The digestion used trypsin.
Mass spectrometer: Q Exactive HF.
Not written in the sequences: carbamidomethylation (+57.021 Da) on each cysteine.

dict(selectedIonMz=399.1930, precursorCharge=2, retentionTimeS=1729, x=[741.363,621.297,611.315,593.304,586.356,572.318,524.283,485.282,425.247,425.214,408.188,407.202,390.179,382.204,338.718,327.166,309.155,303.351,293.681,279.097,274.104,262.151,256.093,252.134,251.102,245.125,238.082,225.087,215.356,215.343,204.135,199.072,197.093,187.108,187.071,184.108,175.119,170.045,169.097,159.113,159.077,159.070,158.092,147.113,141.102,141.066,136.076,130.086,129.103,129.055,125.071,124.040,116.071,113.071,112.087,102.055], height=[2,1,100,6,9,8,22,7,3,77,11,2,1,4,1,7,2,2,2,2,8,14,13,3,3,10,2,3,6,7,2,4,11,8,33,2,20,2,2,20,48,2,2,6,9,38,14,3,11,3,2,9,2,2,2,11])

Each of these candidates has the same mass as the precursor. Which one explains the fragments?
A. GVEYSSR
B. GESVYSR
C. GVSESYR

GESVYSR, candidate B. Matched b and y ion counts: 2 for A, 7 for B and 2 for C.

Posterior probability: 99%
Fragment annotation: 175.119 -> y1, 262.151 -> y2, 425.214 -> y3, 524.283 -> y4, 611.315 -> y5, 187.071 -> b2, 274.104 -> b3, 158.092 -> y1-NH3, 245.125 -> y2-NH3, 407.202 -> y3-H2O, 408.188 -> y3-NH3, 593.304 -> y5-H2O, 256.093 -> b3-H2O, 159.077 -> a2, 159.113 -> int. SV-CO, 169.097 -> int. SV-H2O, 187.108 -> int. SV, 251.102 -> int. YS, 102.055 -> Imm-E, 112.087 -> Imm-R-NH3, 136.076 -> Imm-Y